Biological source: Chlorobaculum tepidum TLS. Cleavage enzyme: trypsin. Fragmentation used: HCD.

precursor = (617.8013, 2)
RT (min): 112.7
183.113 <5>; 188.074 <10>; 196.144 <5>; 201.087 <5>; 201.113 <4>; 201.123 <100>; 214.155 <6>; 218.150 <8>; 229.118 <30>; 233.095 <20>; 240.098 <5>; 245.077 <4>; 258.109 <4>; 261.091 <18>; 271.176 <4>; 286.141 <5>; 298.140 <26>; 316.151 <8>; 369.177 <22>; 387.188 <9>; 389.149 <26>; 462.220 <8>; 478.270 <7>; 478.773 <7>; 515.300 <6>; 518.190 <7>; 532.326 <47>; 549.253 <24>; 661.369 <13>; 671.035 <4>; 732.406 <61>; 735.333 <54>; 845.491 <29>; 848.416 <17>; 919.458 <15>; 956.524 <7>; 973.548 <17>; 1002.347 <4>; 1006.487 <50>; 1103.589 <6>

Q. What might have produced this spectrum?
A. DISAIWSDEAK - 99%

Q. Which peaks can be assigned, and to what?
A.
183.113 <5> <unknown>; 188.074 <10> <unknown>; 196.144 <5> <unknown>; 201.087 <5> <internal-EA>; 201.113 <4> <unknown>; 201.123 <100> <a2>; 214.155 <6> <unknown>; 218.150 <8> <y2>; 229.118 <30> <b2>; 233.095 <20> <unknown>; 240.098 <5> <unknown>; 245.077 <4> <internal-DE>; 258.109 <4> <unknown>; 261.091 <18> <unknown>; 271.176 <4> <unknown>; 286.141 <5> <unknown>; 298.140 <26> <b3-H2O>; 316.151 <8> <b3>; 369.177 <22> <b4-H2O>; 387.188 <9> <b4>; 389.149 <26> <unknown>; 462.220 <8> <y4>; 478.270 <7> <unknown>; 478.773 <7> <unknown>; 515.300 <6> <unknown>; 518.190 <7> <internal-WSDE>; 532.326 <47> <unknown>; 549.253 <24> <y5>; 661.369 <13> <unknown>; 671.035 <4> <unknown>; 732.406 <61> <unknown>; 735.333 <54> <y6>; 845.491 <29> <unknown>; 848.416 <17> <y7>; 919.458 <15> <y8>; 956.524 <7> <unknown>; 973.548 <17> <unknown>; 1002.347 <4> <unknown>; 1006.487 <50> <y9>; 1103.589 <6> <unknown>
Further peaks fit a co-eluting peptide: MEQIAEPFIR, 2+, precursor 617.32. Ions: b2 261.091, b3 389.149, y4 532.326, y5 661.369, y6 732.406, y7 845.491, y8 973.548